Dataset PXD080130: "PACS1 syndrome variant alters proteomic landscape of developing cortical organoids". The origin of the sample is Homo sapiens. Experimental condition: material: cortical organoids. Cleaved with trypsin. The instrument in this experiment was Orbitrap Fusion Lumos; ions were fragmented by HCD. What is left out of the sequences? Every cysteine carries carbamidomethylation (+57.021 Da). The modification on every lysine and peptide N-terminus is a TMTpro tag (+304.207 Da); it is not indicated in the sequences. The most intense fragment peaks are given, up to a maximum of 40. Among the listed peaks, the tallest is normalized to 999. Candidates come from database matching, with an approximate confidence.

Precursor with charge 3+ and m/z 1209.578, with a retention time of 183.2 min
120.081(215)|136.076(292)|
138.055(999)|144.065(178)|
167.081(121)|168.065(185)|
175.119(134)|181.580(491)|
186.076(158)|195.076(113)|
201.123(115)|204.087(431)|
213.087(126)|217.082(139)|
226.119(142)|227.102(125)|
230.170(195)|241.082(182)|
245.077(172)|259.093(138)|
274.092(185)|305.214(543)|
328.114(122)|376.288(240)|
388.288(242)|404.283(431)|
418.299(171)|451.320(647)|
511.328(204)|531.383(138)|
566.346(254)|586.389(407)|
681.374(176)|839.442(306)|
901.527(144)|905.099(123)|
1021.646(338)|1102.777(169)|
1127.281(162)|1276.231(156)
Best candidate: VLS[+79.9663]PLRS[+79.9663]PPLIGSESAYES[+79.9663]FLSADDK
P(correct): 20%
Alternatives: VLS[+79.9663]PLRS[+79.9663]PPLIGSES[+79.9663]AYESFLSADDK - 5%; VLS[+79.9663]PLRS[+79.9663]PPLIGS[+79.9663]ESAYESFLSADDK - 5%; anything else - 70%
Too few site-determining ions to place the modification firmly.
Neutral mass: 3625.712 Da
Ions assigned, assuming the first:
y_1: 451.320
whole tag: 305.214
b_1: 404.283
b_3-H3PO4: 586.389
y_5: 839.442
Imm-Y: 136.076
y_2: 566.346
a_1: 376.288
Imm-F: 120.081
y_3: 681.374